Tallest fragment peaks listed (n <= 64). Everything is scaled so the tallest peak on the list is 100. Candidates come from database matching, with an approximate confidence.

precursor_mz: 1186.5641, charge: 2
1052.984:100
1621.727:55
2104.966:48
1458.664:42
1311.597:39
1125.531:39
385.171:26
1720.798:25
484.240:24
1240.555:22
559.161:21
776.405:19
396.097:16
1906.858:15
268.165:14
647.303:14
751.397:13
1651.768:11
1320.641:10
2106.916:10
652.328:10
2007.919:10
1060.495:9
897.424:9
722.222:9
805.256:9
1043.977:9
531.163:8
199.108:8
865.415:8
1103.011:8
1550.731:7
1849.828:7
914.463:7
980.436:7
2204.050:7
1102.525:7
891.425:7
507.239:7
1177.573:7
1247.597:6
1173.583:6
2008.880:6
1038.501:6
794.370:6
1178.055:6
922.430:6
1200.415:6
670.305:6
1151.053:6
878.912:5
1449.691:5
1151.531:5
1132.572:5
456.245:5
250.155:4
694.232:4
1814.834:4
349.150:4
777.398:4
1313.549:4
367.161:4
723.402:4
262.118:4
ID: APVPTGEVYFADSFDRGTLSGW, 99%
Modified residues: none
Formula: C109H154N26O34
Calculated monoisotopic mass: 2371.1121 Da
Share of listed intensity explained: 73%
Protein match: Calnexin (CANX, P27824)
Protein positions: 62-83
Taxon: Homo sapiens
Order not fixed by the main ion series: R16-L19, G21-W22
Marked peaks: 199.11 internal-PT, 250.16 b3-H2O, 262.12 y2, 268.17 b3, 349.15 y3, 385.17 internal-PTGE, 484.24 internal-PTGEV, 647.30 y12-H2O++, 652.33 b7, 723.40 a8, 751.40 b8, 776.41 y7, 891.43 y8, 914.46 b9, 1038.50 y9, 1043.98 y19-H2O++, 1052.98 y19++, 1102.53 y20++, 1125.53 y10, 1132.57 b11, 1151.05 y21++, 1177.57 parent-H2O++, 1178.06 parent-NH3++, 1240.56 y11, 1247.60 b12, 1311.60 y12, 1458.66 y13, 1621.73 y14, 1720.80 y15, 1849.83 y16, 1906.86 y17, 2007.92 y18, 2104.97 y19, 2204.05 y20

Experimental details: Sampled organism(s): Homo sapiens. Fragmentation mode: HCD.